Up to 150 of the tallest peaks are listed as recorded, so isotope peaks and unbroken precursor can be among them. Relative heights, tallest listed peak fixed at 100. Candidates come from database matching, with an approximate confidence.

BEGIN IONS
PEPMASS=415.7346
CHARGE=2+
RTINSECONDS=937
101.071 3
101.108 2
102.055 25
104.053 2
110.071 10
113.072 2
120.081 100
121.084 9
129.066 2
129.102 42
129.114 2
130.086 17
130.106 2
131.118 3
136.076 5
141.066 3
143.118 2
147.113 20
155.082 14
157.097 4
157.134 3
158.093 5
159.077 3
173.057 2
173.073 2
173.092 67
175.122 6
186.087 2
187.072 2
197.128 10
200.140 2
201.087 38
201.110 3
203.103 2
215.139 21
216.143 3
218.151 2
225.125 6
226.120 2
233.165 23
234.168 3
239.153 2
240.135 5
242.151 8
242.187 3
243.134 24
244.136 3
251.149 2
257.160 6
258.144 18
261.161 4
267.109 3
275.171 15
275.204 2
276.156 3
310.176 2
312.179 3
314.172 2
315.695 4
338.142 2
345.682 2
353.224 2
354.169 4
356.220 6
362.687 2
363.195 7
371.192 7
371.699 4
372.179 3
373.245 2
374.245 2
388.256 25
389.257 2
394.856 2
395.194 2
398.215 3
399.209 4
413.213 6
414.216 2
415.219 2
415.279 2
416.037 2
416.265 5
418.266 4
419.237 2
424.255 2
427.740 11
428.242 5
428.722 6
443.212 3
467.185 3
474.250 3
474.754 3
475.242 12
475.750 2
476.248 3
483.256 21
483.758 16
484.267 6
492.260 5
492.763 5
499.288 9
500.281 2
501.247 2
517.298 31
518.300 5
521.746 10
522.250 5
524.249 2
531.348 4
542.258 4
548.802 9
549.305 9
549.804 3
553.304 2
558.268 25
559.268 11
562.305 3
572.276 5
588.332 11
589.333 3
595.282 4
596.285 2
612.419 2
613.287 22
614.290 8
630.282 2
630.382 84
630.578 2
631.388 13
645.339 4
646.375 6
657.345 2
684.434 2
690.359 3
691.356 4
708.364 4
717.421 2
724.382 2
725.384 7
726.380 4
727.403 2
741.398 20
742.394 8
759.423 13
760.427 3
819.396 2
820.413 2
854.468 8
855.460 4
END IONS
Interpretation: AEIELQK
P(correct): 99%
Elemental formula: C36H63N9O13
Calculated monoisotopic mass: 829.4545 Da
Precursor mass error: +0.1 ppm
Intensity explained: 40%
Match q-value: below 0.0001
Stretches of unproven order: none
Annotation: {"101.071": "imm(Q)", "101.108": "imm(K)", "102.055": "imm(E)", "129.102": "y1-H2O", "130.086": "y1-NH3", "130.106": "y1-H2O 13C", "147.113": "y1", "173.092": "a2", "201.087": "b2", "257.160": "y2-H2O", "258.144": "y2-NH3", "275.171": "y2", "314.172": "b3", "315.695": "y5++", "354.169": "internal EIE-H2O", "356.220": "internal IEL", "371.192": "internal ELQ", "371.699": "y6-NH3++", "372.179": "internal EIE", "388.256": "y3", "389.257": "y3 13C", "415.219": "a4", "443.212": "b4", "499.288": "y4-H2O", "517.298": "y4", "518.300": "y4 13C", "630.382": "y5", "631.388": "y5 13C", "759.423": "y6", "760.427": "y6 13C"}

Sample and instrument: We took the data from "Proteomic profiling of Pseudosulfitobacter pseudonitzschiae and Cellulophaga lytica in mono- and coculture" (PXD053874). Organisms in this study: Cellulophaga lytica and Pseudosulfitobacter pseudonitzschiae. Conditions of this sample: material: cells from agar colonies; medium: RMAR agar (1.2% agar). Enzymatic digestion was performed using trypsin. The peptide ions were fragmented by HCD; the mass spectrometer was Orbitrap Exploris 480.